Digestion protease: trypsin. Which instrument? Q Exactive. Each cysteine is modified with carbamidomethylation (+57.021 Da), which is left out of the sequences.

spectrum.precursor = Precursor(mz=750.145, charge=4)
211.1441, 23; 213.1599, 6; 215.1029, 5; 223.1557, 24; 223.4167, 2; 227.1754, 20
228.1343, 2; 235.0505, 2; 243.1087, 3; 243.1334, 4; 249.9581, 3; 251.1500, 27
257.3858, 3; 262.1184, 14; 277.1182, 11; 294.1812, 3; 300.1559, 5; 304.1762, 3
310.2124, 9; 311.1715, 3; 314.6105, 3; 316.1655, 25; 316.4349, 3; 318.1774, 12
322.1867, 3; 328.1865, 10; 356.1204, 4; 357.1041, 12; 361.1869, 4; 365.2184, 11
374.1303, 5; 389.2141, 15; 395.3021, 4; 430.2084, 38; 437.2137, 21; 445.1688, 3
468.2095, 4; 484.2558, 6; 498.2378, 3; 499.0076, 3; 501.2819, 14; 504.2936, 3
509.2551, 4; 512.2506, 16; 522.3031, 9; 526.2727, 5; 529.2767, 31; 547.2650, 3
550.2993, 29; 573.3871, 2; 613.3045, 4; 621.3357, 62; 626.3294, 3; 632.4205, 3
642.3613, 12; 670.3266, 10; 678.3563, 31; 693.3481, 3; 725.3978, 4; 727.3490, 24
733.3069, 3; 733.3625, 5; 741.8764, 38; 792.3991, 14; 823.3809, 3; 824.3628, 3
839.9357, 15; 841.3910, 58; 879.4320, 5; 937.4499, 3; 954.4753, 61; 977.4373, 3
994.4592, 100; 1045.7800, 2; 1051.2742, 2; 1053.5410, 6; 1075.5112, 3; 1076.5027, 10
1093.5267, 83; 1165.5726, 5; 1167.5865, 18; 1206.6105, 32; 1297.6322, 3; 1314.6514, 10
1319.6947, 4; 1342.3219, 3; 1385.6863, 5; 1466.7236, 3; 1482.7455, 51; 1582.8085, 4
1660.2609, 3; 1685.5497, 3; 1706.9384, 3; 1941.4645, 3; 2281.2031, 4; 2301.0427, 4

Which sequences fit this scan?
- HIADLAGNSN[Deamidated]VILPVPAFNVINGGSHAGNK, very strong, 99%

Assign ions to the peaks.
211.1441 internal LP | 213.1599 internal VI | 215.1029 internal N[Deamidated]V | 223.1557 a2 | 227.1754 internal IL | 228.1343 internal IN | 243.1087 internal AGN | 251.1500 b2 | 262.1184 internal FN | 294.1812 internal PVP | 300.1559 internal IAD | 304.1762 b3-H2O | 310.2124 internal LPV | 311.1715 b6²⁺ | 316.1655 internal PAF | 318.1774 y3 | 322.1867 b3 | 328.1865 internal N[Deamidated]VI | 361.1869 internal FNV | 365.2184 internal PVPA | 374.1303 internal GNSN[Deamidated] | 389.2141 y4 | 430.2084 internal PAFN | 437.2137 b4 | 522.3031 a5 | 526.2727 y5 | 529.2767 internal PAFNV | 547.2650 b11²⁺ | 550.2993 b5 | 613.3045 y6 | 621.3357 b6 | 626.3294 internal PVPAFN | 642.3613 internal PAFNVI | 670.3266 y7 | 678.3563 b7 | 693.3481 y14²⁺ | 727.3490 y8 | 733.3625 y15-NH3²⁺ | 741.8764 y15²⁺ | 792.3991 b8 | 823.3809 y9-H2O | 824.3628 y9-NH3 | 839.9357 y17²⁺ | 841.3910 y9 | 879.4320 b9 | 937.4499 y10-NH3 | 954.4753 y10 | 977.4373 b10-NH3 | 994.4592 b10 | 1053.5410 y11 | 1075.5112 b11-H2O | 1076.5027 b11-NH3 | 1093.5267 b11 | 1167.5865 y12 | 1206.6105 b12 | 1297.6322 y13-NH3 | 1314.6514 y13 | 1319.6947 b13 | 1385.6863 y14 | 1482.7455 y15

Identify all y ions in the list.
y3, y4, y5, y6, y7, y8, y9, y10, y11, y12, y13, y14, y15 and y17.